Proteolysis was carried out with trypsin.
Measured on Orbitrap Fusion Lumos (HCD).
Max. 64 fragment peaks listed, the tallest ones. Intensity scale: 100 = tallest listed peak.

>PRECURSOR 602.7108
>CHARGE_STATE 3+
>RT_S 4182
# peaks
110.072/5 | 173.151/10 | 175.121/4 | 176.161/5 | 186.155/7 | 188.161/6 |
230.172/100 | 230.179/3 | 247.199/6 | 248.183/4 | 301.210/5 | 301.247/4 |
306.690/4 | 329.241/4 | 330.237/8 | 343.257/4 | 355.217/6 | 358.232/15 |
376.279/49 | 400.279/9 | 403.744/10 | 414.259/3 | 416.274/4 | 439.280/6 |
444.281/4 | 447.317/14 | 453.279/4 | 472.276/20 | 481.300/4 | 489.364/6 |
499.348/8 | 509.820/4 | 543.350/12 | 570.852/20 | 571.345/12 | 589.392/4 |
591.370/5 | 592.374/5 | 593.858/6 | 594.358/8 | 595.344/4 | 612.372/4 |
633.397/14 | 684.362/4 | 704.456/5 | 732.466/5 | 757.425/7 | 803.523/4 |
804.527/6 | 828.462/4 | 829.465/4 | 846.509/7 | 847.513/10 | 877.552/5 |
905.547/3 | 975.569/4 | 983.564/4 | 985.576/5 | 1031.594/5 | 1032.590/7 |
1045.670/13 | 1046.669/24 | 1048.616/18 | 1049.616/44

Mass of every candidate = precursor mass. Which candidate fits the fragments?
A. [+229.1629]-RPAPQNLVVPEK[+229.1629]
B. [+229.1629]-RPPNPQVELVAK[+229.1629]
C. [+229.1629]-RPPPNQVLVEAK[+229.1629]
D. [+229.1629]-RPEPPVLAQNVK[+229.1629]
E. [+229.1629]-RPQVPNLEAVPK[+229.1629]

(D)

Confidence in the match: secure
Fragment annotation:
230.17  cleaved tag
306.69  b3^2
355.22  b4^2
376.28  y1
403.74  b5^2
453.28  b6^2
509.82  b7^2
589.39  y3
594.36  b3-18
595.34  b3-17
612.37  b3
877.55  a6
905.55  b6